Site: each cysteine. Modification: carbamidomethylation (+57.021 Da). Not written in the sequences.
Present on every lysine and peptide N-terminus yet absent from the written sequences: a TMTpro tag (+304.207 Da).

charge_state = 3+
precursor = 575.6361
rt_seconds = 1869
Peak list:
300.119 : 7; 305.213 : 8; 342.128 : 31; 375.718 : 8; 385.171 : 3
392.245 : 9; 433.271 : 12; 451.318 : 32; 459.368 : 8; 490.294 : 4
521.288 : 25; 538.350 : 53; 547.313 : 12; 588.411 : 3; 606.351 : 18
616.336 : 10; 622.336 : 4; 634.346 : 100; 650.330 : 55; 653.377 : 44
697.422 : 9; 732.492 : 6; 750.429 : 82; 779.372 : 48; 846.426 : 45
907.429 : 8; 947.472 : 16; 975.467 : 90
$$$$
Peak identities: y1 = 451.318 | y2 = 538.350 | y3 = 653.377 | y4 = 750.429 | y4^2+ = 375.718 | b1 = 433.271 | b2 = 490.294 | b3 = 547.313 | b4 = 634.346 | b6 = 846.426 | b7 = 975.467 | b4-18 = 616.336 | a4 = 606.351 | a7 = 947.472 | int SPD = 300.119 | int PDE = 342.128 | whole tag = 305.213
Likeliest peptide: QGGSPDEPDSK
ID confidence: 0.99
Mods: only the fixed ones
Formula: C60[13C]14H119N15[15N]4O27
Precursor mass error: -0.5 ppm
Matched intensity: 76%
Bonds covered: 9 of 10
Organism: Homo sapiens
Order taken from the database: P5-D6

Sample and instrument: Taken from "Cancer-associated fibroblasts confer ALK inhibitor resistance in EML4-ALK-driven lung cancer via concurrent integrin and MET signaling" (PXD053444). Origin (species): Homo sapiens. Experimental condition: run type: fraction series; extract: whole proteome (no phospho-enrichment); tmt channels: vehicle (DMSO) or ALK inhibitor (AL1), monoculture or coculture with fibroblasts, 4 replicates each; fraction: 05. Digested with trypsin. Measured on Q Exactive.